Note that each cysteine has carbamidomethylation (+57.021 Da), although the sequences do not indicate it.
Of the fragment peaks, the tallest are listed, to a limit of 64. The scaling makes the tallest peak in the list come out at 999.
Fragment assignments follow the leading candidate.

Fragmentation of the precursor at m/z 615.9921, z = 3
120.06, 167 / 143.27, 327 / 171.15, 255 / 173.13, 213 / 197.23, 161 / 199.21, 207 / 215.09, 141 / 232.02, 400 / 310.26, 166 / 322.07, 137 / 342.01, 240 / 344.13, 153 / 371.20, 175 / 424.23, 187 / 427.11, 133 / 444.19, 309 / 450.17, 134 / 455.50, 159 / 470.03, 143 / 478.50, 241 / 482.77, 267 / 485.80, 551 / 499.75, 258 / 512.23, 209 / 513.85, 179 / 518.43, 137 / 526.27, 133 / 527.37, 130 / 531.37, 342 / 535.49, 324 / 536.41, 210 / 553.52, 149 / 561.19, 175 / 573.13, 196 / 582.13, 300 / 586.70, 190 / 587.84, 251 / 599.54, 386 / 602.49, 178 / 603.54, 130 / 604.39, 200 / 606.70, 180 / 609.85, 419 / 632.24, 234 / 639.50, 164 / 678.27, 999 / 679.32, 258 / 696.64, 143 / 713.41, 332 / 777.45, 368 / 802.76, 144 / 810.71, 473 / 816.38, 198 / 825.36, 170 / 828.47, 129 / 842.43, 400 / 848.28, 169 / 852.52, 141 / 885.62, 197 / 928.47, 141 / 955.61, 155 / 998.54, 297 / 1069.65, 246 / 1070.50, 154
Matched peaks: y(6) = 678.27, y(2) = 232.02, y(7) = 777.45, y(5) = 531.37, b(2) = 143.27, b(11)^2+ = 535.49, y(4) = 444.19, b(10) = 998.54, b(10)^2+ = 499.75, y(6) isotope = 679.32, b(11) = 1069.65, b(6) = 632.24, b(9) = 885.62, b(5) = 561.19, y(8) = 848.28, imm. F = 120.06, b(11) isotope = 1070.50, y(16)^2+ = 852.52, y(2)-NH3 = 215.09, y(4)-NH3 = 427.11, b(8) = 828.47
Interpretation: AAFDRAPVGLAVFSPDGR [0.99]
Molecular formula: C83H128N24O24 | Theoretical neutral mass: 1844.9533 Da | Precursor error: +0.6 ppm | Matched intensity: 38% | Bonds covered: 11 of 17 | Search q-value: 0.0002 | Observed mass: 1844.954 Da

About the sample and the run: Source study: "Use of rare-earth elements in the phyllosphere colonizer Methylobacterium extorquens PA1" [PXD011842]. This one is from Methylorubrum extorquens PA1. Conditions of this sample: strain: PA1; material: bacterial cells; setting: in planta (Arabidopsis thaliana phyllosphere). The proteins had been digested by trypsin. Fragmentation: HCD; instrument: Orbitrap Fusion. Fragment masses are of low resolution, good to about 0.5 m/z.